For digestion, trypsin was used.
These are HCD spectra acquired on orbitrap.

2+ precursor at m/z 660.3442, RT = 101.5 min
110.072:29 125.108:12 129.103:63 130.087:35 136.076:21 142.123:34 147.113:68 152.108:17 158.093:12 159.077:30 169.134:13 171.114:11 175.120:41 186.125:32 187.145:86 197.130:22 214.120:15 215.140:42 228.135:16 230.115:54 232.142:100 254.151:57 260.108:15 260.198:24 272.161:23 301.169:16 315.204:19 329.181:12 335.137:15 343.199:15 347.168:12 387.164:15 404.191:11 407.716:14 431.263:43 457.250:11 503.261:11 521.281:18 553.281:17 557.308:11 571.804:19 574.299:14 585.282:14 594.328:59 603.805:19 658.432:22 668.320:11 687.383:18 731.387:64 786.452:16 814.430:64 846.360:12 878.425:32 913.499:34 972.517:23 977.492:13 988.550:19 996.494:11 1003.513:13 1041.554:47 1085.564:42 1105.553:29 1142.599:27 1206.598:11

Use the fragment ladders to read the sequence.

Given a precursor m/z of 660.3442 and a charge of 2+, the neutral mass equals 1318.674 Da.

In the y series, reading runs from the C-terminus and begins at water plus a proton (19.018):
y1 147.113: +128.095 = K
y2 260.198: +113.085 = L/I
y4 431.263: +171.065 = a gap that may be G + N (this step gives no order)
y5 594.328: +163.065 = Y
y6 731.387: +137.059 = H
y7 878.425: +147.038 = M(+15.99)
y8 977.492: +99.067 = V
y? 1105.553: +128.061 = a gap that may be Q, or A + G (this step gives no order)
y? 1206.598: +101.045 = T
From the final y ion to the full peptide (MH+): 113.08 = L/I

The b series is read from the N-terminus and starts from a proton (1.007):
b2 215.140: +214.133 = a gap that may be L/I + T (this step gives no order)
b3 272.161: +57.021 = G
b4 343.199: +71.038 = A

These steps get as far as LTGAVM[Oxidation]HY<171.065>LK, leaving the gaps open. Each L may be isoleucine.

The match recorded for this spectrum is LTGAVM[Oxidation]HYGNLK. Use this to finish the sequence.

GN weighs 171.064, for the gap of 171.065.
Calculated mass 1318.670 Da; observed 1318.674 Da.

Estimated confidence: 99%
Ions assigned: 110.072 = imm. H | 129.103 = y1-H2O+ | 130.087 = y1-NH3+ | 136.076 = imm. Y | 147.113 = y1+ | 159.077 = TG internal | 171.114 = AV internal | 187.145 = a2+ | 197.130 = b2-H2O+ | 215.140 = b2+ | 228.135 = NL internal | 230.115 = TGA internal | 254.151 = b3-H2O+ | 260.198 = y2+ | 272.161 = b3+ | 315.204 = a4+ | 329.181 = TGAV internal | 335.137 = YGN internal | 343.199 = b4+ | 431.263 = y4+ | 521.281 = y10-CH4SO++ | 553.281 = y10++ | 571.804 = y11-CH4SO++ | 594.328 = y5+ | 603.805 = y11++ | 731.387 = y6+ | 814.430 = y7-CH4SO+ | 878.425 = y7+ | 913.499 = y8-CH4SO+ | 977.492 = y8+ | 996.494 = b10-CH4SO+ | 1041.554 = y10-CH4SO+ | 1105.553 = y10+ | 1142.599 = y11-CH4SO+ | 1206.598 = y11+